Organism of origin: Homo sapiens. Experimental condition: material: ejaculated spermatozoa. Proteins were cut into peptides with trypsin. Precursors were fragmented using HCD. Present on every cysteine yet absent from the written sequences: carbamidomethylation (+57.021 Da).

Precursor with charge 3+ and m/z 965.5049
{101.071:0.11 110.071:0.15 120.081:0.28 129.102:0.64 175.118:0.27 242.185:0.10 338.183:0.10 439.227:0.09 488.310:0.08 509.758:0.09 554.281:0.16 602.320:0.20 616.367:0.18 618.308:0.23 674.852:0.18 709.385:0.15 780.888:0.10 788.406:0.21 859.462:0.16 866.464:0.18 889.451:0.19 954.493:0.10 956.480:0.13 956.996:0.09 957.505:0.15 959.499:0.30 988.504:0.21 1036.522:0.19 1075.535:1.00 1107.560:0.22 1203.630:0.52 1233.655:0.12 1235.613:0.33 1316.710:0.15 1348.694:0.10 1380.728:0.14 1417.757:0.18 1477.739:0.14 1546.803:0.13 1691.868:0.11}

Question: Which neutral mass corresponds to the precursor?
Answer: The value is 2893.493 Da, the product of (m/z − 1.00728) and 3.

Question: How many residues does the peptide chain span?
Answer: It contains 25 residues.

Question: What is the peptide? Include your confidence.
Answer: RFLAQGDTFAQLETLKSENEQTLVR (confidence 0.99)

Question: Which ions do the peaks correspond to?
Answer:
mz,ion
175.118,y1
859.462,y7
988.504,y8
1075.535,y9
1203.630,y10
602.320,y10²⁺
1316.710,y11
1417.757,y12
709.385,y12²⁺
1546.803,y13
788.406,b7
889.451,b8
1036.522,b9
1107.560,b10
554.281,b10²⁺
1235.613,b11
618.308,b11²⁺
1348.694,b12
674.852,b12²⁺
1477.739,b13
1691.868,b15
509.758,b9-H2O²⁺
780.888,b14-H2O²⁺
959.499,precursor-H2O³⁺
242.185,internal LK
101.071,Imm-Q
120.081,Imm-F